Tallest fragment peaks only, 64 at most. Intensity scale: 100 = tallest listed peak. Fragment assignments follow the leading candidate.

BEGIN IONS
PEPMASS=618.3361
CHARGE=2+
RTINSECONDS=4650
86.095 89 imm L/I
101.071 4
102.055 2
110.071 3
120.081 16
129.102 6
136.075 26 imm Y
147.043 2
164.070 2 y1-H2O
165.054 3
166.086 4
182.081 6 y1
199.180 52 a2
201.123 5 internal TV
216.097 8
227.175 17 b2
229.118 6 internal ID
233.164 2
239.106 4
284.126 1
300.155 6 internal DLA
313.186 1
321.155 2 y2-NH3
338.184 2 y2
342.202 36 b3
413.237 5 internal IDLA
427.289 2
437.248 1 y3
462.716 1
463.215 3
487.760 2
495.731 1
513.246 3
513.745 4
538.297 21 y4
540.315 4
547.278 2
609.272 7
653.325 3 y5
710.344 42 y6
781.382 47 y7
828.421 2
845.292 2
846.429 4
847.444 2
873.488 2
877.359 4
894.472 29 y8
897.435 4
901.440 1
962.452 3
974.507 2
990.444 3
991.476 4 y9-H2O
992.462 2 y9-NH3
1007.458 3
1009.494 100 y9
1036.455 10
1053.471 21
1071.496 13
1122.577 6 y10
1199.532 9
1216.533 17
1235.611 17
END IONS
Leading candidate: IIDLAGDTVRY (confidence 99%)
PTMs: none
Monoisotopic mass: 1234.6558 Da
Mass error: +1.5 ppm
Intensity explained: 72%
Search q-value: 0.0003
Source protein: Calpain-15 (CAPN15, O75808)

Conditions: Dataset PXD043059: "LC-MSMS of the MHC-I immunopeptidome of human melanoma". Origin (species): Homo sapiens. Experimental condition: extract: MHC class I immunoprecipitated peptides. A protease was not used on the sample before the peptides were measured. MS/MS acquired on orbitrap.